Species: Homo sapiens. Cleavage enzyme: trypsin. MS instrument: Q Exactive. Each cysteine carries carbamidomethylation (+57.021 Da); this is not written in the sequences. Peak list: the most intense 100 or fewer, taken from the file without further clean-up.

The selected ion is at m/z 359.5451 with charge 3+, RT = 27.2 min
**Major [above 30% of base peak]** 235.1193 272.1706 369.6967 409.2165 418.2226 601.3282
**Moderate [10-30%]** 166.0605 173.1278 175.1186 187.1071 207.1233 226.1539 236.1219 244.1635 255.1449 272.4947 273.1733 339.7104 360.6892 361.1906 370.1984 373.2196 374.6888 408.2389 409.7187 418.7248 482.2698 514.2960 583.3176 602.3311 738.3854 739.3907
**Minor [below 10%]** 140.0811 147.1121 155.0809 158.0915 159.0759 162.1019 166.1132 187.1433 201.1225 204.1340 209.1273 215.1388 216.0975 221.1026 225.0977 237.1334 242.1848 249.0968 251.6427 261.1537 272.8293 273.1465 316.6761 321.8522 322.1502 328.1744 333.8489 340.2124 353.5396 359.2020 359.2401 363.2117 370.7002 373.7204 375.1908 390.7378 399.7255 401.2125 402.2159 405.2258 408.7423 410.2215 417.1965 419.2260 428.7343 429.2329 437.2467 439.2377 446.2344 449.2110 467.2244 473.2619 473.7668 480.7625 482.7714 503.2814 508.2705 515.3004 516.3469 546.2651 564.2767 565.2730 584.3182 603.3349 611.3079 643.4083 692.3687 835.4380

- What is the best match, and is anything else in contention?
  LKPHSLEPR 99%

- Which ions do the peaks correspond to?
    158.0915 y1-NH3
  173.1278 SL-CO internal
  175.1186 y1
  201.1225 SL internal
  207.1233 PH-CO internal
  225.0977 HS internal
  226.1539 KP internal
  235.1193 PH internal
  236.1219 PH internal iso1
  242.1848 b2
  255.1449 y2-NH3
  272.1706 y2
  322.1502 PHS internal
  353.5396 prec-H2O+++
  363.2117 KPH internal
  369.6967 y6++
  370.1984 y6++ iso1
  370.7002 y6++ iso2
  401.2125 y3
  402.2159 y3 iso1
  409.2165 y7-H2O++
  409.7187 y7-H2O++ iso1
  410.2215 y7-H2O++ iso2
  418.2226 y7++
  418.7248 y7++ iso1
  419.2260 y7++ iso2
  467.2244 HSLE internal
  473.2619 y8-H2O++
  482.2698 y8++
  482.7714 y8++ iso1
  514.2960 y4
  515.3004 y4 iso1
  564.2767 PHSLE internal
  583.3176 y5-H2O
  584.3182 y5-H2O iso1
  601.3282 y5
  602.3311 y5 iso1
  603.3349 y5 iso2
  738.3854 y6
  739.3907 y6 iso1
  835.4380 y7

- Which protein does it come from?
  RING finger protein unkempt homolog (UNK, Q9C0B0), residues 438 to 446.